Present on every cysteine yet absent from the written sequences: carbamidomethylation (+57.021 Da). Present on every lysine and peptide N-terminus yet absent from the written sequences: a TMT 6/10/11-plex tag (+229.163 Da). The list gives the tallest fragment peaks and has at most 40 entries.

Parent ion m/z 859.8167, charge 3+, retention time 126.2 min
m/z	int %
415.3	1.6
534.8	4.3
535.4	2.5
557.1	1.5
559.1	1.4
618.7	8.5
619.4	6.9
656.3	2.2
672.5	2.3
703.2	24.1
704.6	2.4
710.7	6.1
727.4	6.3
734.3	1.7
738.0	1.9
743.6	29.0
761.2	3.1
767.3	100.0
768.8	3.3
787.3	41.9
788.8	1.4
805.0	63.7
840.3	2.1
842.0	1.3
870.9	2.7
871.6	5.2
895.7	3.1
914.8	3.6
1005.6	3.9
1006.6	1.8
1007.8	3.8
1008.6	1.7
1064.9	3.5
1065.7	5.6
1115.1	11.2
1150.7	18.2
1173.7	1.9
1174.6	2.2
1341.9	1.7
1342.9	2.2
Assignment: IEKPAAPAPAPAPASGEDVALF (confidence 90%)
Mods: only the fixed ones; Formula: C113[13C]8H191N25[15N]2O34; Mass error: +1.0 ppm; Matched intensity: 27%; Cleavages seen: 8 of 21; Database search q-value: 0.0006; Protein: EF-hand domain-containing protein (PAPYR_7501, A0ABQ8UCX7); Position in protein: 159-180; Taxon: Paratrimastix pyriformis; Observed mass: 2576.428 Da; Order not fixed by the main ion series: I1-A6, P7-A8, P9-A10, P11-A12, P13-A14, G16-E17, D18-V19, A20-F22
Assignments: y10 = 1005.6; b6(2+) = 534.8; b8(2+) = 618.7; b10(2+) = 703.2; b12(2+) = 787.3; b14(2+) = 870.9; b15(2+) = 914.8; b17(2+) = 1007.8; b19(2+) = 1115.1; y10 isotope = 1006.6

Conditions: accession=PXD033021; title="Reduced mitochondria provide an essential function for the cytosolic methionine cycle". The biological source of the sample is Paratrimastix pyriformis. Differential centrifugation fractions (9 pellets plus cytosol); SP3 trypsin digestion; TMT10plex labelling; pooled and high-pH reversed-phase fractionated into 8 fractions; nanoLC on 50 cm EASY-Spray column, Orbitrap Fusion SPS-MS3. Sample details: material: cells; tmt channels: differential centrifugation subcellular fractions (LOPIT). Proteolytic enzyme: trypsin. The mass spectrometer used was Orbitrap Fusion, with CID as the fragmentation method. The fragment scans are low resolution (about ±0.5 m/z).